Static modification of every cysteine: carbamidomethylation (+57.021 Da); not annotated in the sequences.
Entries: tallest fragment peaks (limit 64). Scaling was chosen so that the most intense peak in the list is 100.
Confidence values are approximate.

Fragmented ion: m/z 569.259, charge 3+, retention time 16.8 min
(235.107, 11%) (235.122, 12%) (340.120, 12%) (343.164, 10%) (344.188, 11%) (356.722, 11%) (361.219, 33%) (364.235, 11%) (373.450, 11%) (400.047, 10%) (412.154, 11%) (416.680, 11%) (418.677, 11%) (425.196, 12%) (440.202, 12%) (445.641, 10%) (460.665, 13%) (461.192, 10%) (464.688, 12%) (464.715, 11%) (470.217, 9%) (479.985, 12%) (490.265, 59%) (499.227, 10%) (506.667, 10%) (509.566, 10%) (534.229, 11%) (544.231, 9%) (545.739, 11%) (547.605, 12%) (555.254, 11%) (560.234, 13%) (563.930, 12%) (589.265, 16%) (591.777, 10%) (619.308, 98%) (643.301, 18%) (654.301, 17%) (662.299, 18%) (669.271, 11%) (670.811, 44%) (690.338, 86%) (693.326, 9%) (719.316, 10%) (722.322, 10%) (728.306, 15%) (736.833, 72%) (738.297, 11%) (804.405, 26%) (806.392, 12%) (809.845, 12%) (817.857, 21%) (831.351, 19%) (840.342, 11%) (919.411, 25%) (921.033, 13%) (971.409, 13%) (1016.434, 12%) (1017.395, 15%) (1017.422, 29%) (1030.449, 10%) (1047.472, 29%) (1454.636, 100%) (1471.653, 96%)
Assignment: AYMGHVQDNAEESVR
Estimated probability: 0.99
Modifications: none
Formula: C70H108N22O26S
Monoisotopic mass: 1704.7526 Da
Share of listed intensity explained: 52%
Cleavages seen: 10 of 14
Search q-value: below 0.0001
Protein match: Hydantoinase/oxoprolinase family protein (BruAb2_0548, Q578G9)
Protein positions: 907-921
Species: Brucella abortus
Identified fragments: y13-NH3+ at 1454.636 | y5+ at 619.308 | y13+ at 1471.653 | y6+ at 690.338 | y4+ at 490.265 | y12++ at 670.811 | y3+ at 361.219 | y9+ at 1047.472 | y8+ at 919.411 | y14++ at 817.857 | y12-NH3++ at 662.299 | b5+ at 560.234 | b9+ at 1016.434 | int(MGHV) at 425.196 | y3-NH3+ at 344.188 | b2+ at 235.107 | y9-NH3+ at 1030.449 | b10++ at 544.231

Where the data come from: The sample under study is from Brucella abortus. Experimental condition: material: cell lysate; extract: Strep-tag affinity pull-down of MpcA (MagStrep XT beads). Cleavage enzyme: trypsin. Tandem mass spectra were obtained on timsTOF Pro.